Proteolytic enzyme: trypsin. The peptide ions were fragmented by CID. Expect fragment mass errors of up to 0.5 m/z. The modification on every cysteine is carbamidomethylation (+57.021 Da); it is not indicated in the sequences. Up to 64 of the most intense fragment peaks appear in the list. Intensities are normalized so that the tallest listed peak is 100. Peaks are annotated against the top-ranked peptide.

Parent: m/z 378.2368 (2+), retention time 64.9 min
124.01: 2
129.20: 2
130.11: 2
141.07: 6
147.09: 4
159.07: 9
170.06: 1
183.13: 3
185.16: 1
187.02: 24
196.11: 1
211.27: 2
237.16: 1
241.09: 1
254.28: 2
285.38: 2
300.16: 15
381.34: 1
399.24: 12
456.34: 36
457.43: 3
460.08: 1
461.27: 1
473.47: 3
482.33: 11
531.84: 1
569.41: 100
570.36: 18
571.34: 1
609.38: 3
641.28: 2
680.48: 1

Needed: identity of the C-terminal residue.
Residue: lysine (K).

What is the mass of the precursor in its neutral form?
That works out to 754.459 Da: (m/z − 1.00728) × 2.

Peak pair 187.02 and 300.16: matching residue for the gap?
The observed gap, 113.14, agrees with the residue mass of leucine or isoleucine (L/I), 113.08.

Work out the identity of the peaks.
147.09 [y1 +K], 456.34 [y4 +VPL], 569.41 [y5 +L], 187.02 [b2 +GE], 300.16 [b3 +L], 399.24 [b4 +V], 609.38 [b6 +PL], 130.11 [y1-17], 159.07 [a2], 457.43 [y4 iso1], 570.36 [y5 iso1]

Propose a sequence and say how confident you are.
GELVPLK - fairly confident, 95%

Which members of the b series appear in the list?
b2, b3, b4 and b6.

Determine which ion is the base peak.
That peak, m/z 569.41, is y5: the last 5 residues (LVPLK), charge 1+.

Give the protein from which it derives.
EF-hand domain-containing protein (Bd2723, Q6MJP7, Bdellovibrio bacteriovorus), residues 325 to 331.